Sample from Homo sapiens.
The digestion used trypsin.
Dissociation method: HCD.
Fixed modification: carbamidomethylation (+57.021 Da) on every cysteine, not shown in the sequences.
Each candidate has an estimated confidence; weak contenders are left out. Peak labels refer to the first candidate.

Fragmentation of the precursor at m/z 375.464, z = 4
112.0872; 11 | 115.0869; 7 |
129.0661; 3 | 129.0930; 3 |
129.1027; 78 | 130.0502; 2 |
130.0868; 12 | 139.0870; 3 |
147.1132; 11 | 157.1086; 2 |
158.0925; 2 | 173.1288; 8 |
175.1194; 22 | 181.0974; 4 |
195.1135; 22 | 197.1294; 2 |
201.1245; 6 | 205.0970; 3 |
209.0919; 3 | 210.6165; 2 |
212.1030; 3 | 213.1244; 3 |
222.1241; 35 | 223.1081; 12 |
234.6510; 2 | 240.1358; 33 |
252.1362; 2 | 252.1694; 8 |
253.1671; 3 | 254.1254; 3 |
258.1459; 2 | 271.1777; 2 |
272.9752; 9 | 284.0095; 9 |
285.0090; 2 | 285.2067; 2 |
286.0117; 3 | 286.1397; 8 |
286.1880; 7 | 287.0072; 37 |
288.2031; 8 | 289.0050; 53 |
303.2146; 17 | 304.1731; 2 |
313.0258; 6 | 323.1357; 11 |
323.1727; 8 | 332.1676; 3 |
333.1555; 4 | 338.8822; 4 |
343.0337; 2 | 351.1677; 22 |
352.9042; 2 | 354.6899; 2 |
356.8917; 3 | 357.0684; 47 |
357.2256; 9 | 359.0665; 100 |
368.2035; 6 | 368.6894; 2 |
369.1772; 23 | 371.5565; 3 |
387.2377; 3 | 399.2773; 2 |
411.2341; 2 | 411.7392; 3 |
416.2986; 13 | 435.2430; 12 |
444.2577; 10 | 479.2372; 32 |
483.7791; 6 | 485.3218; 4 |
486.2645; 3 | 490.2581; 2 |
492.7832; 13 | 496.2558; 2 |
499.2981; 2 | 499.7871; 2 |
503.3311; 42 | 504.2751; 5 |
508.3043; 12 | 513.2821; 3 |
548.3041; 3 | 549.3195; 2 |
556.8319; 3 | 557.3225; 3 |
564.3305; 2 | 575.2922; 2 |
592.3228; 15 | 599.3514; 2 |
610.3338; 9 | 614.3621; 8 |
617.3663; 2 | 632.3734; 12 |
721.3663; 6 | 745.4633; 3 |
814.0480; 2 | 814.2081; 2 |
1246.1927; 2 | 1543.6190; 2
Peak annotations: 147.1132: y1; 303.2146: y2; 416.2986: y3; 503.3311: y4; 252.1694: y4++; 632.3734: y5; 745.4633: y6; 508.3043: y8++; 556.8319: y9++; 371.5565: y9+++; 258.1459: b2; 252.1362: b6+++; 129.1027: y1-H2O; 130.0868: y1-NH3; 285.2067: y2-H2O; 286.1880: y2-NH3; 485.3218: y4-H2O; 614.3621: y5-H2O; 499.2981: y8-H2O++; 499.7871: y8-NH3++; 240.1358: b2-H2O; 369.1772: b3-H2O; 368.6894: b6-H2O++; 357.2256: int(SLR); 368.2035: int(PNR); 486.2645: int(RLES); 513.2821: int(NRLE); 610.3338: int(PNRLE); 112.0872: immonium R-NH3
Top candidate: EKEPNRLESLRK
Posterior probability: 0.99
Mods: none; Molecular formula: C63H111N21O21; Explained intensity: 35%; Bond coverage: 9 of 11; Protein: Kinetochore protein NDC80 homolog (NDC80, O14777); Taxon: Homo sapiens; Order not shown by the fragments: E1-K2, N5-R6